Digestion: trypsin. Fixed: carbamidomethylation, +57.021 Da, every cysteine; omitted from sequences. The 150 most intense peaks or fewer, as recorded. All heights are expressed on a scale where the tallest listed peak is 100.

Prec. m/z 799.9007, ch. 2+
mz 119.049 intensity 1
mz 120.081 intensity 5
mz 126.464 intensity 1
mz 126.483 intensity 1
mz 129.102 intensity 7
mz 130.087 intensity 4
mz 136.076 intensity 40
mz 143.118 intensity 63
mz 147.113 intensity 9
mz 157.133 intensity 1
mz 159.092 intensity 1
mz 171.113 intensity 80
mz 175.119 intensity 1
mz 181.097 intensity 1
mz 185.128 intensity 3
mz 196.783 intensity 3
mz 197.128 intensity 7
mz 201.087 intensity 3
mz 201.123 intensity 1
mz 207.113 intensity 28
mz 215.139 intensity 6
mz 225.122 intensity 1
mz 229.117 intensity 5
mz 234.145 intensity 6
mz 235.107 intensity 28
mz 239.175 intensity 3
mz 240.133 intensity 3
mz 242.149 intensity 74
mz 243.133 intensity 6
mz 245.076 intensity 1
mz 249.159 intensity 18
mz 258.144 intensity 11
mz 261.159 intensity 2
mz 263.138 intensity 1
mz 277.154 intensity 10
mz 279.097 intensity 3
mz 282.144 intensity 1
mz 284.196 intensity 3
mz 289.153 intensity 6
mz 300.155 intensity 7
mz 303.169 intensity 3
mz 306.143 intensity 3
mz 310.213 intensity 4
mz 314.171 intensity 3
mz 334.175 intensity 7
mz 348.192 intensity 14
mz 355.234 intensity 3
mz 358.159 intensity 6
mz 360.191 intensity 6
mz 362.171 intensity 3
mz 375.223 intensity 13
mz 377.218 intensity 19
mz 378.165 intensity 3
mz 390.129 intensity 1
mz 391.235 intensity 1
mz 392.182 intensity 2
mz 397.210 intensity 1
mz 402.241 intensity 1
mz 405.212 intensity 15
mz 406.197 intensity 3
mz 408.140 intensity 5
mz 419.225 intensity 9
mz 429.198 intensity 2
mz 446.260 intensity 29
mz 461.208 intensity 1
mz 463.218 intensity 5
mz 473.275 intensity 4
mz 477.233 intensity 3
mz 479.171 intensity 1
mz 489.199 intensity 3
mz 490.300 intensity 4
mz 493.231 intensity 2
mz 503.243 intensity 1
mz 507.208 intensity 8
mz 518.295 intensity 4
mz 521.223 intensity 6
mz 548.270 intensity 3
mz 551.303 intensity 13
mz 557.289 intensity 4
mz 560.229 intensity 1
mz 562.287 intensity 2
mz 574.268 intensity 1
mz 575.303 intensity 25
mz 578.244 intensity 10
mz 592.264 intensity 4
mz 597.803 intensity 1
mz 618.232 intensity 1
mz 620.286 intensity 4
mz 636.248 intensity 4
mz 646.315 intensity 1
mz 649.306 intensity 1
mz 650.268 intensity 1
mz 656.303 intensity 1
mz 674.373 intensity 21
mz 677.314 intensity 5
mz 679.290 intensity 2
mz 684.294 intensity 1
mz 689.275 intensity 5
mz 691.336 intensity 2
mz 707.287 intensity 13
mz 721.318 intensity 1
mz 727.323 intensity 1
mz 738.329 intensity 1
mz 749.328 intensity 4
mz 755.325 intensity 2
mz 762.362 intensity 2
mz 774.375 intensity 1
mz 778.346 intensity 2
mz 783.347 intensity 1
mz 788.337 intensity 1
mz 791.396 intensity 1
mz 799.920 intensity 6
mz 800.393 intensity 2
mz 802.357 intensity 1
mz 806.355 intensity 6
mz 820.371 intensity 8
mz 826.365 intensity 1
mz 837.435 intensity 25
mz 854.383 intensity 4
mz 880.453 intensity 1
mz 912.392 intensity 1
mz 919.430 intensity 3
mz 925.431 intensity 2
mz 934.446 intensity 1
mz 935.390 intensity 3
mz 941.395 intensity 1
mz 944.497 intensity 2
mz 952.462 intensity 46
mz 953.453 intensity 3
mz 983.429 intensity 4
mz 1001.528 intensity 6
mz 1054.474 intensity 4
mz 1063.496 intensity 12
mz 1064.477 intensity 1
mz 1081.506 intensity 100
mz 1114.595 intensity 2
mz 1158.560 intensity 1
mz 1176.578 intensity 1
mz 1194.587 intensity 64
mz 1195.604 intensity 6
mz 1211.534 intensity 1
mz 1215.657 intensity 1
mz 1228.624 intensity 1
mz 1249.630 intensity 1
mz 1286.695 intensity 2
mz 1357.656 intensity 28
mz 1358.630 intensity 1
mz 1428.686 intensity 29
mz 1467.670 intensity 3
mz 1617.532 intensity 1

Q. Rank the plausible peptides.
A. {"AVAYLEDYVEAVEK": "99%"}

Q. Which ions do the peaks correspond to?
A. y1 = 147.113, y3 = 375.223, y4 = 446.260, y5 = 575.303, y6 = 674.373, y7 = 837.435, y7(2+) = 419.225, y8 = 952.462, y9 = 1081.506, y10 = 1194.587, y10(2+) = 597.803, y11 = 1357.656, y12 = 1428.686, b2 = 171.113, b3 = 242.149, b4 = 405.212, b5 = 518.295, b7 = 762.362, b8 = 925.431, y1-H2O = 129.102, y1-NH3 = 130.087, y2-H2O = 258.144, y5-H2O = 557.289, y8-H2O = 934.446, y9-H2O = 1063.496, y9-NH3 = 1064.477, y10-H2O = 1176.578, a2 = 143.118, a4 = 377.218, a5 = 490.300, precursor-NH3(2+) = 791.396, internal-EA = 201.087, internal-VE-CO = 201.123, internal-AY-CO = 207.113, internal-LE-CO = 215.139, internal-LE-H2O = 225.122, internal-VE = 229.117, internal-AY = 235.107, internal-LE = 243.133, internal-ED = 245.076, internal-YL-CO = 249.159, internal-YV = 263.138, internal-YL = 277.154, internal-DY = 279.097, internal-VEA-H2O = 282.144, internal-VEA = 300.155, internal-VAY = 334.175, internal-AYL = 348.192, internal-LED = 358.159, internal-DYV = 378.165, internal-EDY-H2O = 390.129, internal-YVE = 392.182, internal-YLE = 406.197, internal-EDY = 408.140, internal-EAVE = 429.198, internal-YVEA = 463.218, internal-AYLE = 477.233, internal-EDYV = 507.208, internal-YLED = 521.223, Imm-Y = 136.076

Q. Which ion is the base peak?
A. At m/z 1081.506 the ion is y9, which denotes the last 9 residues (EDYVEAVEK), charge 1+.